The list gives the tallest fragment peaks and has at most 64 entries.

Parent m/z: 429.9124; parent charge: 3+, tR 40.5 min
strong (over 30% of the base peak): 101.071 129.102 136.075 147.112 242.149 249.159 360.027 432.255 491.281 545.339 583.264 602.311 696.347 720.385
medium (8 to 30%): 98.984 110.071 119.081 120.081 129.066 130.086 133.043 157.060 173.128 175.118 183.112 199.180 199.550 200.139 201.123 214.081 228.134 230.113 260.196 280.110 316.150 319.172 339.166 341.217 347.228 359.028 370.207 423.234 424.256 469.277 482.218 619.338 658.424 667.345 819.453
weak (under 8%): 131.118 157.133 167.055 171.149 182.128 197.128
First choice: GAIQVVTQGSSLK
Estimated confidence: firm, 99%
Modified residues: none
Formula: C55H98N16O19
Error: -3.1 ppm
Explained intensity: 40%
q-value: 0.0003
Organism: Bos taurus
Measured neutral mass: 1286.715 Da
Order not shown by the fragments: G1-A2, G9-S10
Explained peaks: a2 (101.071), b2 (129.066), y1-H2O (129.102), y1-NH3 (130.086), y1 (147.112), b3 (242.149), y2 (260.196), int(IQV) (341.217), y3 (347.228), b4 (370.207), b5 (469.277), y5 (491.281), y6-NH3 (602.311), y6 (619.338), y7 (720.385), y8 (819.453)

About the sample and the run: The sample was prepared from Bos taurus. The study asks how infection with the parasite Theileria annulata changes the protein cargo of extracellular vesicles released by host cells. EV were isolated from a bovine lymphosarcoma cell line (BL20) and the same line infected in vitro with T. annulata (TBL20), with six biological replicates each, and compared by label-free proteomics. Sample details: strain: TBL20 (BL20 infected with Theileria annulata Hissar); material: extracellular vesicles from culture supernatant; treatment: Theileria annulata infection; time: 12 hours conditioning; medium: RPMI with 20% EV-depleted fetal calf serum; extract: ultracentrifugation EV pellet, tryptic digest. Protein cleavage by trypsin. Acquisition was done on Q Exactive.